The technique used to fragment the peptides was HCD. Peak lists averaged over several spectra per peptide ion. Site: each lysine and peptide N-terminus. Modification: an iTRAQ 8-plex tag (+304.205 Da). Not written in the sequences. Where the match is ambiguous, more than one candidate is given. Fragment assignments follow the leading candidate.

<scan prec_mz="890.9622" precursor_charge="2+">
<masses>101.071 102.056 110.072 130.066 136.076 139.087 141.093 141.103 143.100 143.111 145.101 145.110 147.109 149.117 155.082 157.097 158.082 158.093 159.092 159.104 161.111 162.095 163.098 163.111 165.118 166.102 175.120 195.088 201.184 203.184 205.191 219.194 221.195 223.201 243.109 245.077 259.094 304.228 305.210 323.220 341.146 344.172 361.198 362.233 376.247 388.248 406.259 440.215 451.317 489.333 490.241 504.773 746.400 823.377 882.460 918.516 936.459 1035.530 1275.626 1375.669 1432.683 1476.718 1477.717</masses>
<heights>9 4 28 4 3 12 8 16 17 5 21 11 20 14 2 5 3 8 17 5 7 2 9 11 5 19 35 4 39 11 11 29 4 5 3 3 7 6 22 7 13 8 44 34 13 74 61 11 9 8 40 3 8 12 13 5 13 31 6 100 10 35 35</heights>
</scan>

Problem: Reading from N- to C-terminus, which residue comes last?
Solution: Arginine (R)

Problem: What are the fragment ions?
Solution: 175.120 is y1; 361.198 is y2; 490.241 is y3; 823.377 is y6; 936.459 is y7; 1035.530 is y8; 1375.669 is y11; 406.259 is b1; 746.400 is b4; 158.093 is y1-NH3; 344.172 is y2-NH3; 882.460 is precursor-NH3^2; 341.146 is int PQD; 440.215 is int PQDV; 101.071 is imm(Q); 102.056 is imm(E); 159.092 is imm(W); 305.210 is cleaved tag

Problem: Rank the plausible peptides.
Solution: TPQDVIFADEWR
Reliability: very strong
Other contenders: none in contention

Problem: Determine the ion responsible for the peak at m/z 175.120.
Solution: Peak m/z 175.120 -> y1: the last residue (R), charge 1+.

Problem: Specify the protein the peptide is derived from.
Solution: NADH oxidoreductase HCR (hcr, P75824), residues 150 to 161.

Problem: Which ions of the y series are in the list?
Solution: y1, y2, y3, y6, y7, y8 and y11.